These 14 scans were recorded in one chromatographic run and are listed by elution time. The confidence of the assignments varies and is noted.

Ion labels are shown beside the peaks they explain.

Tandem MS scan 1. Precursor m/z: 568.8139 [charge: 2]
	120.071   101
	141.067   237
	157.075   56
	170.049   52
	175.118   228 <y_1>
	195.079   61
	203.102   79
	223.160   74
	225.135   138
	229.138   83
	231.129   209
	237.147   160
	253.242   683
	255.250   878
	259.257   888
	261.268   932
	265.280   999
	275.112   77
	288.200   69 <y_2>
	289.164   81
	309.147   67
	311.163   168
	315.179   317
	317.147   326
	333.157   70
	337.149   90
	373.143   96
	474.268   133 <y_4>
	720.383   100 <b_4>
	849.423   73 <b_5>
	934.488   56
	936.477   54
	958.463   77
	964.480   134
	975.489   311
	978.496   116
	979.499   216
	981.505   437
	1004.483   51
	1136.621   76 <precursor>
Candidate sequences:
* [+304.2071]-TQEGEIR, 85%
Modified residues: a TMTpro tag on the N-terminus | Share of listed intensity explained: 7% | Backbone bonds with an ion: 4 of 6 | Protein match: Aminopeptidase (Erap1, A0A9J7FHF3)

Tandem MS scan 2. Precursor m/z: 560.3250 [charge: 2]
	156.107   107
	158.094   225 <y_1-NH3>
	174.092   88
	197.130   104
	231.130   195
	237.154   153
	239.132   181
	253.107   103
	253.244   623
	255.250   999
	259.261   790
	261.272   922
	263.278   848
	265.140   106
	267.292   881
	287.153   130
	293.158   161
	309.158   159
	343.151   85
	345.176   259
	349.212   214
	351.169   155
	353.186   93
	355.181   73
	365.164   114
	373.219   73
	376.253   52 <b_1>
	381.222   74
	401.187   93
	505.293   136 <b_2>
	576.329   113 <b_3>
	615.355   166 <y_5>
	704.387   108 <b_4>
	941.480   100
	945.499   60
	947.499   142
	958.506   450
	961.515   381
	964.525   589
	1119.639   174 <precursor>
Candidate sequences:
* [+304.2071]-AEAQQLR, 90%
Modified residues: a TMTpro tag on the N-terminus | Share of listed intensity explained: 9% | Backbone bonds with an ion: 4 of 6 | Protein match: Hsp90 co-chaperone Cdc37 (Cdc37, A0A9J7GWX8)

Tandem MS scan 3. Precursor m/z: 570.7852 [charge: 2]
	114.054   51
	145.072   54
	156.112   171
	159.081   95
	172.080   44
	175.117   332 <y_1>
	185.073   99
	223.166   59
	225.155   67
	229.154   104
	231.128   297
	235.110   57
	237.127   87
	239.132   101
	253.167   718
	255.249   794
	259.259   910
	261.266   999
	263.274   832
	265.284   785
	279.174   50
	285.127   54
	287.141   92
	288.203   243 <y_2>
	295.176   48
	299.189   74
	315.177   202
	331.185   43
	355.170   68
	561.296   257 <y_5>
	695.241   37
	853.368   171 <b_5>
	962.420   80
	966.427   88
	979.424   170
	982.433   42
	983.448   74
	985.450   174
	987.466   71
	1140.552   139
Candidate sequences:
* [+304.2071]-C[+57.0215]DSADLR, 90%
Modified residues: a TMTpro tag on the N-terminus and carbamidomethylation on C1 | Share of listed intensity explained: 11% | Backbone bonds with an ion: 3 of 6

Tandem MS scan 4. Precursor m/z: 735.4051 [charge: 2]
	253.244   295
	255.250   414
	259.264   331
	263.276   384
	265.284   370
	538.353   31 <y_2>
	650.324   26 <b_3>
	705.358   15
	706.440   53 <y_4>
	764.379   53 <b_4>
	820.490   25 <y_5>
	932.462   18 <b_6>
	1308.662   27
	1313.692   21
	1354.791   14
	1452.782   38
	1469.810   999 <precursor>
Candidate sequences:
* [+304.2071]-SEENPASK[+304.2071], 90%
Modified residues: a TMTpro tag on the N-terminus and a TMTpro tag on K8 | Share of listed intensity explained: 39% | Backbone bonds with an ion: 3 of 7 | Protein match: Eukaryotic translation initiation factor 4B (Eif4b, G3IH96)

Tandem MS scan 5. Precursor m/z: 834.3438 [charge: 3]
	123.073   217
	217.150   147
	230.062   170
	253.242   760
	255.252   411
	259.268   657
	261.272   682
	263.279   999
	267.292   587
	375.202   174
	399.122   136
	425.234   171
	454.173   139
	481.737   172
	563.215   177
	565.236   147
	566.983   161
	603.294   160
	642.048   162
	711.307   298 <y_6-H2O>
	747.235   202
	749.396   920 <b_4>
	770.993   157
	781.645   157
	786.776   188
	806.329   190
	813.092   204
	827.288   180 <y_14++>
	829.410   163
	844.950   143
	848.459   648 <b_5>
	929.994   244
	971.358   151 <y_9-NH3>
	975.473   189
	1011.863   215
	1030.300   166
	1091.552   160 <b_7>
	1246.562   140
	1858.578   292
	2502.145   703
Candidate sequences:
* [+304.2071]-LC[+57.0215]NGVQDC[+57.0215]M[+15.9949]DGSDEGAHC[+57.0215]R, 60%

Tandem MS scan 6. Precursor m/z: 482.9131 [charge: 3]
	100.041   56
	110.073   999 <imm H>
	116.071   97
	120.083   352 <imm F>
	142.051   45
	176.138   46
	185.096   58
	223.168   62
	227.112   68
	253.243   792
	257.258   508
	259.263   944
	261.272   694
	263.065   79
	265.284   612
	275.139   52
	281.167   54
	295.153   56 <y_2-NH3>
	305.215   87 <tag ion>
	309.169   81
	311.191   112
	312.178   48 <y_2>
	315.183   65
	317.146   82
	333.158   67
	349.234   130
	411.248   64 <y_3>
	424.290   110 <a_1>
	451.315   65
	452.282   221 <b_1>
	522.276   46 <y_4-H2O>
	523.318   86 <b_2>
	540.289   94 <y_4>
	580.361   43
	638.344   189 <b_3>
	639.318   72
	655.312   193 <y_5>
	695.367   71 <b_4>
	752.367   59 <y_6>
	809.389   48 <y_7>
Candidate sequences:
* [+304.2071]-FADGPDEVHR, 99%
Modified residues: a TMTpro tag on the N-terminus | Share of listed intensity explained: 36% | Backbone bonds with an ion: 8 of 9 | Protein match: Acyl-CoA dehydrogenase family member 10 (Acad10, G3H290)

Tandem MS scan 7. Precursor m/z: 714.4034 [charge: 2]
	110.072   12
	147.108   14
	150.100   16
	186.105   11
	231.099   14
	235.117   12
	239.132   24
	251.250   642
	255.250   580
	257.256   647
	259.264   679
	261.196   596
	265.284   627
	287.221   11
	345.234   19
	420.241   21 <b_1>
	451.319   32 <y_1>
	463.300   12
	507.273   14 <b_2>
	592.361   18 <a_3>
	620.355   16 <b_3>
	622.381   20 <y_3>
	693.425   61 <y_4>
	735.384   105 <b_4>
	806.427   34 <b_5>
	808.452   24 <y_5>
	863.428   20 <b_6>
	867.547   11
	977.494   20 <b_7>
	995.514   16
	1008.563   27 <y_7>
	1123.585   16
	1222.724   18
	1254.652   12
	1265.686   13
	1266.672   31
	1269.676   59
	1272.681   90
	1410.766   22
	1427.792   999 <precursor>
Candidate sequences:
* [+304.2071]-DSIDAGNK[+304.2071], 90%
Modified residues: a TMTpro tag on the N-terminus and a TMTpro tag on K8 | Share of listed intensity explained: 25% | Backbone bonds with an ion: 7 of 7

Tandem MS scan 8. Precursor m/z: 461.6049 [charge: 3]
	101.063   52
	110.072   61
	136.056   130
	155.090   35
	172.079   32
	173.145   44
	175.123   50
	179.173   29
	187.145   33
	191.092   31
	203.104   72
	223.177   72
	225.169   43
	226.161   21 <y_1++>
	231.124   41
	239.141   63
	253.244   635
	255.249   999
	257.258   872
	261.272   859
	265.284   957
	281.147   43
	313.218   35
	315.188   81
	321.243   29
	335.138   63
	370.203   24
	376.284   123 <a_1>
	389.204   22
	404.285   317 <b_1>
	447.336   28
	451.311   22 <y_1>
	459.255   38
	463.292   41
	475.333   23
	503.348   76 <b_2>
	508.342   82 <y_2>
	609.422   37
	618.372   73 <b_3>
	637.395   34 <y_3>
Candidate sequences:
* [+304.2071]-VVDQEGK[+304.2071], 90%
Modified residues: a TMTpro tag on the N-terminus and a TMTpro tag on K7 | Share of listed intensity explained: 12% | Backbone bonds with an ion: 6 of 6

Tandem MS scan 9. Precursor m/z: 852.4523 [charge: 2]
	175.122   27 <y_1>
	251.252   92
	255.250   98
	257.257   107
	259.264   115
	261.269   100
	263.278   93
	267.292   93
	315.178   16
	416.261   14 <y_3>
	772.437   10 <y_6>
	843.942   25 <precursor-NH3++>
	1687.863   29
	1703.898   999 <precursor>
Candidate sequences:
* [+304.2071]-QQNQELQDQLR, 90%
Modified residues: a TMTpro tag on the N-terminus | Share of listed intensity explained: 59% | Backbone bonds with an ion: 3 of 10

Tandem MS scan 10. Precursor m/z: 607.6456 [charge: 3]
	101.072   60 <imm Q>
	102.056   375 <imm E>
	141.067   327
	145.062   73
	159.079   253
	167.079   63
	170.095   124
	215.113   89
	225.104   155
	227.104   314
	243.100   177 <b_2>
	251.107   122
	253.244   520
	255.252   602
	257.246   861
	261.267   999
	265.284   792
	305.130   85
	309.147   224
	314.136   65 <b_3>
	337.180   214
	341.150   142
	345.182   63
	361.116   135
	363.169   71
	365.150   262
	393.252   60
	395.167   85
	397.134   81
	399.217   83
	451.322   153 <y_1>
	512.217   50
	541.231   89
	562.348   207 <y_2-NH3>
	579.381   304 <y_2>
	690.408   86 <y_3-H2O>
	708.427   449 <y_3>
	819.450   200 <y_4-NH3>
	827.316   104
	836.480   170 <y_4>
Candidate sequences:
* [+42.0106]-AEAQSGTGQLQEQK[+304.2071], 90%
Modified residues: acetylation on the N-terminus and a TMTpro tag on K14 | Share of listed intensity explained: 24% | Backbone bonds with an ion: 6 of 13 | Protein match: RUN and SH3 domain containing 1 (Rusc1, A0A8C2LMR7)

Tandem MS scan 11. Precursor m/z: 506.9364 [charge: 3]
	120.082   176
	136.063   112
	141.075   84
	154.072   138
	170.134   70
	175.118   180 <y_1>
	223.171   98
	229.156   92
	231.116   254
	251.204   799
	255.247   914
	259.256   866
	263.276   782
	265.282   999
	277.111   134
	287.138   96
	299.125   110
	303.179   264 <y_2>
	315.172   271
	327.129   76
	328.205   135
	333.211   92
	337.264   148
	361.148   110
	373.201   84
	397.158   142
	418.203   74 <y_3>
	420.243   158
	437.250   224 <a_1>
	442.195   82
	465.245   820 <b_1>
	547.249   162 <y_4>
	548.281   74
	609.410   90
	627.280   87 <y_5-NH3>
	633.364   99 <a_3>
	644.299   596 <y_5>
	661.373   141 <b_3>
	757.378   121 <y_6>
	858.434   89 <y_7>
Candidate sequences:
* [+304.2071]-C[+57.0215]PVTIPEDQR, 99%
Modified residues: a TMTpro tag on the N-terminus and carbamidomethylation on C1 | Share of listed intensity explained: 28% | Backbone bonds with an ion: 8 of 9

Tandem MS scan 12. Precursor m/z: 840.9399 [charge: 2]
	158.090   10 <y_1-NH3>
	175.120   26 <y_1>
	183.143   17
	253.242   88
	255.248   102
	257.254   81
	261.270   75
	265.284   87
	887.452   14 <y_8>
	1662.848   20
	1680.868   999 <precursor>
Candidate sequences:
* [+304.2071]-SLSSDEATNPISR, 60%

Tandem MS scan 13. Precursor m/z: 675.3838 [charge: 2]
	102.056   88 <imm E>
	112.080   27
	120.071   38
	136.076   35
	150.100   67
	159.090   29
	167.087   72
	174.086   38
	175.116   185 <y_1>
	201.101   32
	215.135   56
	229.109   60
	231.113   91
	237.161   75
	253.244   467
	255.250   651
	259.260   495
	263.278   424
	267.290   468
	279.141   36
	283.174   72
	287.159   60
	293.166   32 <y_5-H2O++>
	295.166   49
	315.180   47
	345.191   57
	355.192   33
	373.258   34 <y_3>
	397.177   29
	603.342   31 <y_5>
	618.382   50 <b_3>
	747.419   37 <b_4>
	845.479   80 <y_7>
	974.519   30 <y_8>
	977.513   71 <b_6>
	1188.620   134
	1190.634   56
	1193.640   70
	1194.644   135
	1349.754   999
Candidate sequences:
* [+304.2071]-AELETEVVR, 90%
Modified residues: a TMTpro tag on the N-terminus | Share of listed intensity explained: 12% | Backbone bonds with an ion: 6 of 8

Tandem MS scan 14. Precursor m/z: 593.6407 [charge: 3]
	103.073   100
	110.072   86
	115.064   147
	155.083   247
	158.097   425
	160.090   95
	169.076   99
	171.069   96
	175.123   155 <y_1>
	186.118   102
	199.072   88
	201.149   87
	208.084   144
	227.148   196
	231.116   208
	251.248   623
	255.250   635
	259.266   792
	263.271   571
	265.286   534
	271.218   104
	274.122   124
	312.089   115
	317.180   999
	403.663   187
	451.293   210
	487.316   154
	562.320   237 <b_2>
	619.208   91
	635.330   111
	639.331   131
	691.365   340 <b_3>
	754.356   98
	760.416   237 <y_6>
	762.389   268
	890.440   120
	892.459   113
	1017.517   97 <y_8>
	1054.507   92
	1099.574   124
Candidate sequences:
* [+304.2071]-EQEAQESWLQAR, 90%
Modified residues: a TMTpro tag on the N-terminus | Share of listed intensity explained: 11% | Backbone bonds with an ion: 5 of 11

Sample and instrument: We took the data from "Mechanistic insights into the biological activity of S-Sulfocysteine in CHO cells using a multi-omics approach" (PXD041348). The sample comes from Cricetulus griseus. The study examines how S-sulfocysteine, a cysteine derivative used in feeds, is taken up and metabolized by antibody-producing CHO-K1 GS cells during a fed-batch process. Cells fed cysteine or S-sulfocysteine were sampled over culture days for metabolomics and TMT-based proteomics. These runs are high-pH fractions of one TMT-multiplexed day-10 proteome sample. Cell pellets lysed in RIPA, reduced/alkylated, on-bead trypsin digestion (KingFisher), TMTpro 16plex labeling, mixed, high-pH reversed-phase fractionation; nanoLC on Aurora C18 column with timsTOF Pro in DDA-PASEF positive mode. Conditions of this sample: run type: fraction series; strain: CHO-K1 GS; material: cells; extract: tryptic peptides, high pH reversed-phase fraction; fraction: fraction 1. The enzyme used for digestion was trypsin. The peptides were measured on timsTOF Pro.